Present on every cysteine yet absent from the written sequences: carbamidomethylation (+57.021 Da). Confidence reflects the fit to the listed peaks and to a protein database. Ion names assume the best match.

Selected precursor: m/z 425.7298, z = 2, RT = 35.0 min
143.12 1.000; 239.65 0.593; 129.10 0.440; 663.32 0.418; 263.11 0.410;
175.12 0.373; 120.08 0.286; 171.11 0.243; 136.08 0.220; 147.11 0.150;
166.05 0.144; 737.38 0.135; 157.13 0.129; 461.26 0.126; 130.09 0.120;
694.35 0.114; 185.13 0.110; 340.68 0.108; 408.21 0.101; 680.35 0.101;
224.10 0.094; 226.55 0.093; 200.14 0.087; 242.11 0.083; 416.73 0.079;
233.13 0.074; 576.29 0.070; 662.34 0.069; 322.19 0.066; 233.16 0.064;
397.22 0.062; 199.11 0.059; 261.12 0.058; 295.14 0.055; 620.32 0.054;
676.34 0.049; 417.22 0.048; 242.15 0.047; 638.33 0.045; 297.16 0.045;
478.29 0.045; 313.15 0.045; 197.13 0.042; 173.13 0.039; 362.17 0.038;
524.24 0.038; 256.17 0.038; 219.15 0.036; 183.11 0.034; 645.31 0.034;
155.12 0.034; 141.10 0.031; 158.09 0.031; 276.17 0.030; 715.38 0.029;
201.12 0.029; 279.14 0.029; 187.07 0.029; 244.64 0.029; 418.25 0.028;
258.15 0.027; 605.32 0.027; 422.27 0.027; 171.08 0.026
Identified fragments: 175.12 = y1; 478.29 = y3; 297.16 = y4 2+; 680.35 = y5; 340.68 = y5 2+; 397.22 = y6 2+; 171.11 = b2; 258.15 = b3; 676.34 = b6; 158.09 = y1-NH3; 461.26 = y3-NH3; 576.29 = y4-NH3; 662.34 = y5-H2O; 663.32 = y5-NH3; 143.12 = a2; 416.73 = precursor-H2O 2+; 417.22 = precursor-NH3 2+; 173.13 = int. LS-CO; 183.11 = int. LS-H2O; 201.12 = int. LS; 120.08 = F immonium
First choice: GLSDFRR (firm, 98%)
Modified residues: none
Calculated mass: 849.4457 Da
From protein: Periplasmic protein involved in polysaccharide export (Ferpe_0100, H9U9R9)
Protein positions: 756-762
Neutral mass: 849.445 Da

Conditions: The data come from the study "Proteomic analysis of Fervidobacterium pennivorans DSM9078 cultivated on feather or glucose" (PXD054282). The sample was sourced from Fervidobacterium pennivorans DSM 9078. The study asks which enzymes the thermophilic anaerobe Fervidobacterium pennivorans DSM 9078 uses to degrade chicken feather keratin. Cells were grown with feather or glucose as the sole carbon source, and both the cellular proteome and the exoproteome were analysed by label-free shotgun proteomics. Experimental condition: strain: DSM 9078; genome: CP003260. Digestion of the proteins employed trypsin. The instrument was Orbitrap Exploris 480.